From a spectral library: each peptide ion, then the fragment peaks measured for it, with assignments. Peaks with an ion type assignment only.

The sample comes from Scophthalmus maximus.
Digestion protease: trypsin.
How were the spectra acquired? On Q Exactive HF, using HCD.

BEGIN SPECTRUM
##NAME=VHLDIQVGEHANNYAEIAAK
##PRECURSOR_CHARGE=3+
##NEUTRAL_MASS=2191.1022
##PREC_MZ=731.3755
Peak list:
[110.071, 312] <H immonium>
[129.102, 183] <y1-H2O>
[130.087, 85] <y1-NH3>
[136.076, 92] <Y immonium>
[147.113, 208] <y1>
[200.140, 63] <y2-H2O>
[209.140, 186] <a2>
[218.150, 175] <y2>
[223.155, 51] <HL-CO internal>
[237.135, 999] <b2>
[251.150, 63] <HL internal>
[289.188, 154] <y3>
[350.218, 212] <b3>
[402.271, 80] <y4>
[465.247, 99] <b4>
[564.793, 61] <b10++>
[601.304, 121] <y11++>
[694.333, 102] <y13++>
[698.352, 467] <y19+++>
[706.393, 70] <b6>
[714.355, 119] <b13++>
[725.370, 60] <parent-H2O+++>
[725.706, 109] <parent-NH3+++>
[743.872, 75] <y14++>
[765.415, 50] <y7>
[795.887, 63] <b14++>
[799.388, 88] <y15-NH3++>
[807.897, 67] <y15++>
[831.409, 69] <b15++>
[831.906, 83] <b15++ isotope>
[864.446, 120] <y16++>
[895.923, 197] <b16++>
[913.447, 51] <y17-NH3++>
[921.953, 311] <y17++>
[969.980, 84] <y18-NH3++>
[978.495, 737] <y18++>
[993.503, 145] <y9>
[1064.537, 190] <y10>
[1201.603, 77] <y11>
[1387.664, 107] <y13>
END SPECTRUM
Chance of being right: 99%

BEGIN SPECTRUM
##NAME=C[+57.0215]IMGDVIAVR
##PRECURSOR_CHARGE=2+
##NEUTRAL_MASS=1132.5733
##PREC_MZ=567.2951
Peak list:
[133.044, 83] <a1>
[175.119, 153] <y1>
[246.127, 999] <a2>
[274.122, 301] <b2>
[345.226, 45] <y3>
[405.165, 45] <b3>
[458.312, 47] <y4>
[557.375, 133] <y5>
[558.294, 58] <parent-H2O++>
[558.783, 93] <parent-NH3++>
[672.401, 83] <y6>
[729.425, 484] <y7>
[860.464, 911] <y8>
[973.547, 53] <y9>
END SPECTRUM
Chance of being right: 99%